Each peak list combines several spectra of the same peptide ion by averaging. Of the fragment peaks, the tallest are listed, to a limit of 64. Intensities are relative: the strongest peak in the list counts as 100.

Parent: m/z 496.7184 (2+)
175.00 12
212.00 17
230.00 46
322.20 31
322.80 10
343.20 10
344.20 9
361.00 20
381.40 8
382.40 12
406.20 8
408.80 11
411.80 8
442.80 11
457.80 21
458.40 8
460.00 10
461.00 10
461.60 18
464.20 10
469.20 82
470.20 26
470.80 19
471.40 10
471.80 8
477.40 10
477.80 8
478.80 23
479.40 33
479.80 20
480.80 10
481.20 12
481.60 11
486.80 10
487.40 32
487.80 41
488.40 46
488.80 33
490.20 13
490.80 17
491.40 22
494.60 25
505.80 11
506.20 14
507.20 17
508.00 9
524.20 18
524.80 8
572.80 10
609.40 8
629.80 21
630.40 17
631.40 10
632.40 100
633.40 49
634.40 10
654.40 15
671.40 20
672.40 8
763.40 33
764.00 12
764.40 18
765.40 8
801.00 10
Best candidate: DNMYFFR
Conf.: 98%
Mods: none
Share of listed intensity explained: 45%
Stretches of unproven order: D1-N2
Assignments: 175.00 y1+ | 212.00 b2-H2O+ | 230.00 b2+ | 322.20 y2+ | 343.20 b3-H2O+ | 361.00 b3+ | 382.40 y5++ | 469.20 y3+ | 470.20 y3+ M+1 | 487.80 precursor-H2O++ | 506.20 b4-H2O+ | 507.20 b4-NH3+ | 524.20 b4+ | 632.40 y4+ | 633.40 y4+ M+1 | 671.40 b5+ | 672.40 b5+ M+1 | 763.40 y5+

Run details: The specimen is from Danio rerio. Fragmentation used: CID. Fragment m/z values are accurate only to about 0.5.